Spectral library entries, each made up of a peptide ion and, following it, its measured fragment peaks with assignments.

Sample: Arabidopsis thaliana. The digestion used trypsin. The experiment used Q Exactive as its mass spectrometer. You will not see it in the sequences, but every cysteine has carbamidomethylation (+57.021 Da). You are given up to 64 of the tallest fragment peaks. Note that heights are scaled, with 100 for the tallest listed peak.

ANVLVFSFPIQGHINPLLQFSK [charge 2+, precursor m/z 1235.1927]
120.082 30 immonium F
129.103 16 y1-H2O
130.066 12
133.062 21
136.077 32
147.114 15 y1
159.092 27
173.129 10
175.120 22
185.166 20 int(VL-CO)
186.089 50 b2
212.104 12 int(NP)
213.161 16 int(VL)
215.140 9
233.129 15
234.145 10 y2
257.161 11 a3
261.124 9
285.157 100 b3
327.204 11 int(NVL)
339.204 11 int(PIQ)
353.220 16
381.214 33 y3
384.227 15
389.183 12
398.242 56 b4
452.288 12 int(PLLQ)
469.315 11 a5
480.287 17 b5-NH3
491.263 11 y4-H2O
492.248 12 y4-NH3
497.310 25 b5
501.245 18
509.274 25 y4
599.364 17
614.334 20
615.322 10
622.364 14 y5
627.349 10 y11^2
644.377 11 b6
713.408 18 b7-H2O
714.392 12 b7-NH3
760.414 19
779.382 9
796.463 16 y14^2
796.953 14
832.503 40 y7
878.449 12
946.544 37 y8
1059.606 11 y9
1083.627 12
1196.693 13 y10
1211.670 11
1226.609 13
1227.590 11
1241.624 10
1253.705 25 y11
1381.751 9 y12
1591.908 91 y14
1638.852 9
1738.965 19 y15
1740.932 9
1826.022 22 y16
1973.063 25 y17
Confidence in the match: 99%